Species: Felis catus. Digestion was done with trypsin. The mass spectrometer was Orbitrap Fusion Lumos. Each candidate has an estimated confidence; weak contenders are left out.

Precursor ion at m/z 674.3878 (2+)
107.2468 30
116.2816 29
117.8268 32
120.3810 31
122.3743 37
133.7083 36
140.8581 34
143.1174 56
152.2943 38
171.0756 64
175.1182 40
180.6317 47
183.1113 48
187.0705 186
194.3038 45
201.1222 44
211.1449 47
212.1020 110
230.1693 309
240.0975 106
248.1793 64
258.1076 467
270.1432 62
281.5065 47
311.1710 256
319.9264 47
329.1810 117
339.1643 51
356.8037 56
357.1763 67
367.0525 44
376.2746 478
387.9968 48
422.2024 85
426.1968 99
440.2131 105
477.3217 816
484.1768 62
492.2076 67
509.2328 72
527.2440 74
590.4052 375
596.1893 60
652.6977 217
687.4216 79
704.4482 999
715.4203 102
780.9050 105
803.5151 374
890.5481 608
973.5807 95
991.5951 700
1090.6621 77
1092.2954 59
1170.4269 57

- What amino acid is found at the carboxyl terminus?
  Lysine, K.

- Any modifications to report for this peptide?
  Yes, it carries a TMT 6/10/11-plex tag on K11.

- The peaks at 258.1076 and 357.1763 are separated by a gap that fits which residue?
  The residue matching the gap of 99.0687 is valine (V), residue mass 99.0684.

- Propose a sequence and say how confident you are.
  EGAVTSVNLTK(+229.16) 0.99

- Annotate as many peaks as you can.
  376.2746: y1+
477.3217: y2+
590.4052: y3+
704.4482: y4+
803.5151: y5+
890.5481: y6+
991.5951: y7+
1090.6621: y8+
187.0705: b2+
258.1076: b3+
357.1763: b4+
687.4216: y4-NH3+
973.5807: y7-H2O+
240.0975: b3-H2O+
339.1643: b4-H2O+
440.2131: b5-H2O+
527.2440: b6-H2O+
329.1810: a4+
183.1113: VT-H2O internal
201.1222: VT internal
230.1693: intact tag

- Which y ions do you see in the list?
  y1, y2, y3, y4, y5, y6, y7 and y8.

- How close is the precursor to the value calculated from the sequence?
  A theoretical m/z of 674.3877 puts the error at +0.2 ppm.